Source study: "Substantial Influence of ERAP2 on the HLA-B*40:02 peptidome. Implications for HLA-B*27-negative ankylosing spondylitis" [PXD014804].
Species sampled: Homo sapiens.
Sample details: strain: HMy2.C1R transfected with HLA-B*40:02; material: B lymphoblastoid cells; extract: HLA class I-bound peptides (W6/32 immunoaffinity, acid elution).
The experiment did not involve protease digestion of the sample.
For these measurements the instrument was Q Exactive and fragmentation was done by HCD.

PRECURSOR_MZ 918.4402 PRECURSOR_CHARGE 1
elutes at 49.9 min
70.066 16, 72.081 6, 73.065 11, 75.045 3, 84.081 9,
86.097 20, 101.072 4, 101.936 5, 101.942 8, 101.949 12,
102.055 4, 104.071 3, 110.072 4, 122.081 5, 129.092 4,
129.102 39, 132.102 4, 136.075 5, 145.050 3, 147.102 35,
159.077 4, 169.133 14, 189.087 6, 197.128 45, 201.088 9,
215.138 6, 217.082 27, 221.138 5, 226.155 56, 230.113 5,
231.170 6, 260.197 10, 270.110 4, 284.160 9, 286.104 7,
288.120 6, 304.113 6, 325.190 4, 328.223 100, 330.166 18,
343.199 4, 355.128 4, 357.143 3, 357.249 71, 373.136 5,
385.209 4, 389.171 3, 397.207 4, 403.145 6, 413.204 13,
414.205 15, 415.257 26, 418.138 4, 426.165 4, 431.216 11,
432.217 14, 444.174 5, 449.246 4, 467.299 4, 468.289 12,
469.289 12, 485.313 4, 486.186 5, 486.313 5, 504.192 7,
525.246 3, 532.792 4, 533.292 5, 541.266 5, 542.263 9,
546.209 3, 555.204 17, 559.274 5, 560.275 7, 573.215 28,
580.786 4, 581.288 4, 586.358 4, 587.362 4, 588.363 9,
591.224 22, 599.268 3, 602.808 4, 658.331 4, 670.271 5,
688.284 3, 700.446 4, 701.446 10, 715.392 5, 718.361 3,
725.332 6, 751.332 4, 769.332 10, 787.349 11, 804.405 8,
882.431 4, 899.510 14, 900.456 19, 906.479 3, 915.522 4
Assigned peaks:
132.102 y1 +L
231.170 y2 +V
328.223 y3 +P
415.257 y4 +S
718.361 y7 +SDT
201.088 b2 +AE
288.120 b3 +S
403.145 b4 +D
504.192 b5 +T
591.224 b6 +S
688.284 b7 +P
787.349 b8 +V
486.186 b5-H2O
573.215 b6-H2O
670.271 b7-H2O
769.332 b8-H2O
284.160 SPV internal
286.104 SDT-H2O internal
304.113 SDT internal
385.209 TSPV internal
70.066 P immonium
72.081 V immonium
86.097 L/I immonium
102.055 E immonium
Match: AESDTSPVL (prob. 99%)
Formula: C38H63N9O17 | Mass error: -1.4 ppm | Share of listed intensity explained: 31% | Taxon: Homo sapiens | Observed mass: 917.433 Da